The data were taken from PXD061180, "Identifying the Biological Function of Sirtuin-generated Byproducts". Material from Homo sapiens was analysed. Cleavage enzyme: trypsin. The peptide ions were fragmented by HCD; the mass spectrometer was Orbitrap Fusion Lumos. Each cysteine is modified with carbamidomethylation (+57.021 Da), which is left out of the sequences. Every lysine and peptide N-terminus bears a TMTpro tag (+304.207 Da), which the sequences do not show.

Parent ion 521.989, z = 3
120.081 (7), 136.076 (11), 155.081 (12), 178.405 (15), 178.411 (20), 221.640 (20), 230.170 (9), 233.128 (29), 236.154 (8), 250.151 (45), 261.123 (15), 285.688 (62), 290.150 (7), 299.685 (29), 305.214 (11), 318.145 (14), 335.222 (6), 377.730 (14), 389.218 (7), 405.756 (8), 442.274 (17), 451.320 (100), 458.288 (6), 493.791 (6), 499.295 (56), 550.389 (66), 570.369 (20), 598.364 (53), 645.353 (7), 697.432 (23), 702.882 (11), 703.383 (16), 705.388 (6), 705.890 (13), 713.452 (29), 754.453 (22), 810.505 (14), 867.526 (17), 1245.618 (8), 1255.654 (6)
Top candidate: HGVVGPYVK
Confidence: confident, 99%
Not ruled out: none in contention
Formula: C61[13C]14H120N14[15N]4O17
Theoretical neutral mass: 1562.9430 Da
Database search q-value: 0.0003
Protein match: Phosphoglucomutase-1 (PGM1, P36871)
Taxon: Homo sapiens
Precursor neutral mass: 1562.945 Da
Specificity: one end was not made by the enzyme
Peaks accounted for: 451.320 = y1, 550.389 = y2, 713.452 = y3, 810.505 = y4, 405.756 = y4^2, 867.526 = y5, 442.274 = b1, 221.640 = b1^2, 499.295 = b2, 250.151 = b2^2, 598.364 = b3, 299.685 = b3^2, 697.432 = b4, 754.453 = b5, 377.730 = b5^2, 570.369 = a3, 155.081 = GP internal, 233.128 = PY-CO internal, 261.123 = PY internal, 318.145 = GPY internal, 136.076 = imm. Y, 305.214 = cleaved tag